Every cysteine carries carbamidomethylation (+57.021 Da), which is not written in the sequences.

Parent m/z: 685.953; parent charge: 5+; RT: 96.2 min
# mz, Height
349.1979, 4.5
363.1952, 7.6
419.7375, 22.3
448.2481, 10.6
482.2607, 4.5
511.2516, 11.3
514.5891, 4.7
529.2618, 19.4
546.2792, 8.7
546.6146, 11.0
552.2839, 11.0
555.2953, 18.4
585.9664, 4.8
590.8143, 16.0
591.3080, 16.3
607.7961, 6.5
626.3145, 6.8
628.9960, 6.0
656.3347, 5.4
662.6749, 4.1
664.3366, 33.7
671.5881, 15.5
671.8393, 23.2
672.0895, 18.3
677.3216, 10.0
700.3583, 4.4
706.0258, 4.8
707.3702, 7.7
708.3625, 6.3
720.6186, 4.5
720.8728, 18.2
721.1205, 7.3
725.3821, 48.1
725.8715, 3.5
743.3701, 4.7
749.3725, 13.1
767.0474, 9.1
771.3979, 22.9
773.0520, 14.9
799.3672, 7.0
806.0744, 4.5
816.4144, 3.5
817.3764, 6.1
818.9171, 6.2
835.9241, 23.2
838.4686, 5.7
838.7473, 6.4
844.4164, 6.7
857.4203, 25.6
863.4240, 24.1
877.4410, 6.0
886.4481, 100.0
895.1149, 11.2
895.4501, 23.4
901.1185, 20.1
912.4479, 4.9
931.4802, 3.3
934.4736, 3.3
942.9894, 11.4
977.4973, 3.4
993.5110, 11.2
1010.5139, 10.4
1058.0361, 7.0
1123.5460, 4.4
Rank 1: INEATPVIGDVAMETITETIITESTMIGHNPK, 99%
Elemental formula: C147H245N37O52S2
Calculated monoisotopic mass: 3424.7106 Da
Bond coverage: 18 of 31
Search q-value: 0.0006
Residues the ladder does not order: I1-T5, T22-I27, G28-K32
Peaks accounted for: PVIGD internal (482.26) | b5-H2O (511.25) | b5 (529.26) | y5 (552.28) | y11²⁺ (607.80) | b6 (626.31) | y17³⁺ (629.00) | y18³⁺ (662.67) | y12²⁺ (664.34) | b7-H2O (707.37) | b7-NH3 (708.36) | y13²⁺ (720.87) | b7 (725.38) | y20³⁺ (749.37) | y14²⁺ (771.40) | y21³⁺ (773.05) | y22³⁺ (806.07) | y15²⁺ (835.92) | b8 (838.47) | y23³⁺ (844.42) | y24³⁺ (863.42) | y16-H2O²⁺ (877.44) | y16²⁺ (886.45) | y25³⁺ (901.12) | y17-NH3²⁺ (934.47) | y17²⁺ (942.99) | y18²⁺ (993.51) | b10 (1010.51) | y19²⁺ (1058.04) | y20²⁺ (1123.55)

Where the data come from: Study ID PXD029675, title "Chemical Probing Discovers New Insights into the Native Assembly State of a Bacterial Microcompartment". Taxonomy: Salmonella enterica subsp. enterica serovar Typhimurium str. LT2. Conditions of this sample: strain: LT2; treatment: DSSO cross-linker. The peptides result from digestion with trypsin. How were the spectra acquired? On Orbitrap Fusion Lumos, using CID.